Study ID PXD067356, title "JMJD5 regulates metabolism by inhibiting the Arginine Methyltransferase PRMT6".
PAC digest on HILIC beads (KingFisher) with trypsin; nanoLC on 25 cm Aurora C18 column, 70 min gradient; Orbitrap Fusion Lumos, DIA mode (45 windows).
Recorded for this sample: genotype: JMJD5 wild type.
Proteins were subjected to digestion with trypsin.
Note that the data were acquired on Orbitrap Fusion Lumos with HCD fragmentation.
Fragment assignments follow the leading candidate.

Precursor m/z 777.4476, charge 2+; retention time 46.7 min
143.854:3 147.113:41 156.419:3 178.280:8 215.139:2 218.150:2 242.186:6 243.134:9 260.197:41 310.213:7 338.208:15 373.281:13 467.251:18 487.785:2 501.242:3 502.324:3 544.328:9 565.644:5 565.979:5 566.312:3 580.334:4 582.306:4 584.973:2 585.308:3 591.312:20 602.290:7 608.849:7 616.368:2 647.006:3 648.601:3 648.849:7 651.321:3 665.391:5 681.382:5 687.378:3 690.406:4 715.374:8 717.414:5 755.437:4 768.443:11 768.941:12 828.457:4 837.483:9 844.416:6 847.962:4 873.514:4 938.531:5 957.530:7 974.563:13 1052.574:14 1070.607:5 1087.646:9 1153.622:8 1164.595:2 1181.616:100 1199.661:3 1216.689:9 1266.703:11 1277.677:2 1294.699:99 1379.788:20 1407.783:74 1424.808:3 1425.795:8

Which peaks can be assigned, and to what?
147.11 is y1, 260.20 is y2, 373.28 is y3, 502.32 is y4, 616.37 is y5, 717.41 is y6, 873.51 is y7, 974.56 is y8, 487.79 is y8^2+, 1087.65 is y9, 544.33 is y9^2+, 1216.69 is y10, 608.85 is y10^2+, 665.39 is y11^2+, 338.21 is b3, 467.25 is b4, 580.33 is b5, 681.38 is b6, 837.48 is b7, 938.53 is b8, 1052.57 is b9, 1181.62 is b10, 591.31 is b10^2+, 1294.70 is b11, 1407.78 is b12, 242.19 is y2-H2O, 957.53 is y8-NH3, 1199.66 is y10-NH3, 1164.60 is b10-NH3, 582.31 is b10-H2O^2+, 1277.68 is b11-NH3, 310.21 is a3, 1153.62 is a10, 1266.70 is a11, 1379.79 is a12, 768.44 is p-H2O^2+, 768.94 is p-NH3^2+, 215.14 is internal-LT, 243.13 is internal-IE, 501.24 is internal-RTNE

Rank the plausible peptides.
(-17.03)-QLIELTRTNELLK
How sure: high

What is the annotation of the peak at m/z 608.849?
At m/z 608.849: y10^2+, corresponding to the last 10 residues (ELTRTNELLK), charge 2+.

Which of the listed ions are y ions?
y1, y2, y3, y4, y5, y6, y7, y8, y9, y10 and y11.

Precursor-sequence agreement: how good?
-1.2 ppm, based on a calculated m/z of 777.4485.

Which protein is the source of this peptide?
Hyaluronan mediated motility receptor (HMMR, O75330, Homo sapiens), residues 139 to 151.